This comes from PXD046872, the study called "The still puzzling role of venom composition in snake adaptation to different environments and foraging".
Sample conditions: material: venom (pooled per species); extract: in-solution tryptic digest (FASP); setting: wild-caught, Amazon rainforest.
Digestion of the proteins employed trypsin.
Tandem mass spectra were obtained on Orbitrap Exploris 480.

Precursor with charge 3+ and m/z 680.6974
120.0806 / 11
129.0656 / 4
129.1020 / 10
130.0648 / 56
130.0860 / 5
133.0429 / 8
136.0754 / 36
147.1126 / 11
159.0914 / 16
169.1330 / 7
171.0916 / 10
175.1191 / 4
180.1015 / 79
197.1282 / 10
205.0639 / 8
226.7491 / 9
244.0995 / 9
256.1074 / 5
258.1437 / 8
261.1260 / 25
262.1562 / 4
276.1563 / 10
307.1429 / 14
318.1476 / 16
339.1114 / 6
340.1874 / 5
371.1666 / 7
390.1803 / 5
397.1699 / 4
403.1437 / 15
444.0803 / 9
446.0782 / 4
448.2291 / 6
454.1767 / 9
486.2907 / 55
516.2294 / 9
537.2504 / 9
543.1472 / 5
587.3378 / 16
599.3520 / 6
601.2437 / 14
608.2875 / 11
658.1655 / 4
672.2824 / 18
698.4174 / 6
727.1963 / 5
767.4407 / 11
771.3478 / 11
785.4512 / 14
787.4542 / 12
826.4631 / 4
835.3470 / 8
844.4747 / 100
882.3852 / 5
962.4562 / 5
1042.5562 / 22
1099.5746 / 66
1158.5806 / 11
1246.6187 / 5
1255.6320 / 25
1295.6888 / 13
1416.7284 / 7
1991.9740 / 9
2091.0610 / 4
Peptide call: LRTDIVSPPVC[Carbamidomethyl]GNELLEK
Confidence: 90%
PTMs: carbamidomethylation on C11; Formula: C88H150N24O29S; Monoisotopic mass: 2039.0721 Da; Precursor error: -0.9 ppm; Matched intensity: 15%; Precursor neutral mass: 2039.070 Da; Peptide ends: one end was not made by the enzyme
Peaks accounted for: 129.1020 = y1-H2O | 130.0860 = y1-NH3 | 133.0429 = Imm-C(cam) | 147.1126 = y1 | 258.1437 = y2-H2O | 276.1563 = y2 | 599.3520 = b5 | 698.4174 = b6 | 767.4407 = b7-H2O | 785.4512 = b7 | 962.4562 = y8 | 1158.5806 = y10 | 1255.6320 = y11 | 1295.6888 = b12